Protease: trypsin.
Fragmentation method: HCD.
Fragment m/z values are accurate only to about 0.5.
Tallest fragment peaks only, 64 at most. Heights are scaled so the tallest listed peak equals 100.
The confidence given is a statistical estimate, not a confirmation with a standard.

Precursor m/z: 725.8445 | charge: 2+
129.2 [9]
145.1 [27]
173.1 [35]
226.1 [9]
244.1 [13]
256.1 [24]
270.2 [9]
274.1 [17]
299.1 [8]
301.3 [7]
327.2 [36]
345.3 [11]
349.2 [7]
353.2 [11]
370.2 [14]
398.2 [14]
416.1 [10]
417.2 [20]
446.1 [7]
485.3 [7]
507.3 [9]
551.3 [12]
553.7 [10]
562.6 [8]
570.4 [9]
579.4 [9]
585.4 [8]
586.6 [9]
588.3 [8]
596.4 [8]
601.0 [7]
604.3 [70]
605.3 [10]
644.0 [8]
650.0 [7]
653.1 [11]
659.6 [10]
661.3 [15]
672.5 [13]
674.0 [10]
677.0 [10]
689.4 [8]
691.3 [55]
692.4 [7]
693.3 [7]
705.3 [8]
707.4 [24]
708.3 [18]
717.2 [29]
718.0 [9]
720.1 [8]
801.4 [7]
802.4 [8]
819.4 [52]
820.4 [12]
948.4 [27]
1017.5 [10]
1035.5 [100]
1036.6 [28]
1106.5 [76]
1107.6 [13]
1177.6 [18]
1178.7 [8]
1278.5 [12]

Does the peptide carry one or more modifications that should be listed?
No, there is none to report.

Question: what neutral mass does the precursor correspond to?
Computed: 1449.674 Da. Method: (m/z − 1.00728) × 2.

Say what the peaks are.
349.2 = y3; 507.3 = y5; 604.3 = y6; 691.3 = y7; 819.4 = y8; 948.4 = y9; 1035.5 = y10; 1106.5 = y11; 553.7 = y11^2; 1177.6 = y12; 1278.5 = y13; 173.1 = b2; 274.1 = b3; 345.3 = b4; 416.1 = b5; 244.1 = y2-H2O; 801.4 = y8-H2O; 802.4 = y8-NH3; 256.1 = b3-H2O; 327.2 = b4-H2O; 398.2 = b5-H2O; 485.3 = b6-H2O; 145.1 = a2; 605.3 = y6 M+1; 692.4 = y7 M+1; 820.4 = y8 M+1; 1036.6 = y10 M+1; 1107.6 = y11 M+1; 1178.7 = y12 M+1

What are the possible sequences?
TATAASEQSPGTSSR
Estimated confidence: confident, 99%
Other possibilities: -

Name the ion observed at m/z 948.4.
Peak m/z 948.4 -> y9: the last 9 residues (EQSPGTSSR), charge 1+.

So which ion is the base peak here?
The peak at m/z 1035.5 is the ion y10, which here means the last 10 residues (SEQSPGTSSR), charge 1+.

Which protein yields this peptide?
E3 ubiquitin-protein ligase (WWP2, A0A8D1CYA2), residues 228 to 242 (other genes whose proteins hold it: 4).

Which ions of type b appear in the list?
b2, b3, b4 and b5.